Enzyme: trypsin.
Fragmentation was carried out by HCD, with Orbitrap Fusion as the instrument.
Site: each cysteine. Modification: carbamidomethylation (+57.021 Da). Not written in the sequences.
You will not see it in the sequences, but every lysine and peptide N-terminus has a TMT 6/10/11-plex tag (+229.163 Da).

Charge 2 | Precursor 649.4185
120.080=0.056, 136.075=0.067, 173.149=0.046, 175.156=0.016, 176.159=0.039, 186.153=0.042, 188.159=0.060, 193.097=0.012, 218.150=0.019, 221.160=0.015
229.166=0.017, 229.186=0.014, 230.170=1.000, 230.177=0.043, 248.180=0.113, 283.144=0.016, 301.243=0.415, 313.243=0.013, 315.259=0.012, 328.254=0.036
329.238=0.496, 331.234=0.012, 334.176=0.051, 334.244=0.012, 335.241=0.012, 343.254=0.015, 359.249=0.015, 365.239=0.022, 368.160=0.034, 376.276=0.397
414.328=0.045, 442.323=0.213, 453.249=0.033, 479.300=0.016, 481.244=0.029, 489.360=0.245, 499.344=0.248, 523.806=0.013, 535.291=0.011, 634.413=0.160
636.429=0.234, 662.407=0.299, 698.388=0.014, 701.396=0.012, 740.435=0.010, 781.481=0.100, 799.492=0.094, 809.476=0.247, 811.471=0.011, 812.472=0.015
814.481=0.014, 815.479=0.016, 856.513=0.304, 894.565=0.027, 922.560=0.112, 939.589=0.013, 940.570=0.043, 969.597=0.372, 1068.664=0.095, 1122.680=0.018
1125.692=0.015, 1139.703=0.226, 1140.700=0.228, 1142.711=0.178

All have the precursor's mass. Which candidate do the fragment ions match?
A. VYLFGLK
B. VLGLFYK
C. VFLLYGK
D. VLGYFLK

D. Number of matched b and y ions: 6 for A, 8 for B, 4 for C and 12 for D.

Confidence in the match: 99%
Annotation: 120.080 [imm F], 136.075 [imm Y], 230.170 [cleaved tag], 301.243 [a1], 329.238 [b1], 334.176 [internal LGY], 359.249 [y1-NH3], 368.160 [internal GYF], 376.276 [y1], 414.328 [a2], 442.323 [b2], 481.244 [internal LGYF], 489.360 [y2], 499.344 [b3], 634.413 [a4], 636.429 [y3], 662.407 [b4], 781.481 [y4-H2O], 799.492 [y4], 809.476 [b5], 856.513 [y5], 894.565 [a6], 922.560 [b6], 969.597 [y6]